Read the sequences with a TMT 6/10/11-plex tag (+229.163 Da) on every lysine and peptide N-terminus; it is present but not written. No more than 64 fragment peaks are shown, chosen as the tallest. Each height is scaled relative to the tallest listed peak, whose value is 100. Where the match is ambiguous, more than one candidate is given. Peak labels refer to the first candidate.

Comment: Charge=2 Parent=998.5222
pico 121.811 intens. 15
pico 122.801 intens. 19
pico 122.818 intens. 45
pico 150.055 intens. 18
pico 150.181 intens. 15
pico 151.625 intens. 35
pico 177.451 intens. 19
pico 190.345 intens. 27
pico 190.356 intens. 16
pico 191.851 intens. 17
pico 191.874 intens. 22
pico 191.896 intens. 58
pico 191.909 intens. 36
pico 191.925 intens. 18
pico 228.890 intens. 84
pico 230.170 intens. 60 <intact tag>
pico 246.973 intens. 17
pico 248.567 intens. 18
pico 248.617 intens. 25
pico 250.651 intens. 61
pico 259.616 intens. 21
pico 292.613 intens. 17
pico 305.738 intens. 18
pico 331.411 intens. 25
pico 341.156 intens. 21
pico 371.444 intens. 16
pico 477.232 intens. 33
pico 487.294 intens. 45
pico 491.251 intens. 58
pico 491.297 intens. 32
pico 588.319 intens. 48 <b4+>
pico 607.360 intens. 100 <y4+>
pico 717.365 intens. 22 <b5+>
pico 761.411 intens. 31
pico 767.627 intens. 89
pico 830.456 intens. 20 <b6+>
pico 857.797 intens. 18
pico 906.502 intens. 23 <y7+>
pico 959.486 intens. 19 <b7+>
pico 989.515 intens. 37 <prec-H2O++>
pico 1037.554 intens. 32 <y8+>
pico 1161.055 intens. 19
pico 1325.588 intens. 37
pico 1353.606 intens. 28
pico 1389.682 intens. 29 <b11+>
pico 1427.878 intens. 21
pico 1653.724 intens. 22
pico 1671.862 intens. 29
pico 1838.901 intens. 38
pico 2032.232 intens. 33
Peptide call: TAADELEMALDSGSK - 90%
PTMs: only the fixed ones | Molecular formula: C78[13C]8H144N18[15N]2O31S | Monoisotopic mass: 1995.0236 Da

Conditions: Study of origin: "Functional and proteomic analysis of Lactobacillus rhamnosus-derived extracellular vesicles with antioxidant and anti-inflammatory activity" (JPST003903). The biological source of the sample is Lacticaseibacillus rhamnosus. Proteins were cut into peptides with trypsin. Ions fragmented via HCD.